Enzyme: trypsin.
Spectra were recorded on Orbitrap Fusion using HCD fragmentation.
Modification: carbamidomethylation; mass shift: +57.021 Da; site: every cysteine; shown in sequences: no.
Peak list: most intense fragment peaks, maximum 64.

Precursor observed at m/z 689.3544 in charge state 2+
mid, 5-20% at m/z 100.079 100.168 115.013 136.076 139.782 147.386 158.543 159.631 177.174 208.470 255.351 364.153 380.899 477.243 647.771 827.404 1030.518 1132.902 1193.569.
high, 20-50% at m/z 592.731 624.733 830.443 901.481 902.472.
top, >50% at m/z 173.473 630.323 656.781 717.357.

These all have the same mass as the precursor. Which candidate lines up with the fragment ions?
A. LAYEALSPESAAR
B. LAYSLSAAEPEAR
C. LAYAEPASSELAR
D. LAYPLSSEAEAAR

Pick A, LAYEALSPESAAR.

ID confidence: 99%
Annotated peaks: immonium Y at 136.076; int AYE at 364.153; b4 at 477.243; y6 at 630.323; y7 at 717.357; y8 at 830.443; y9 at 901.481; y10 at 1030.518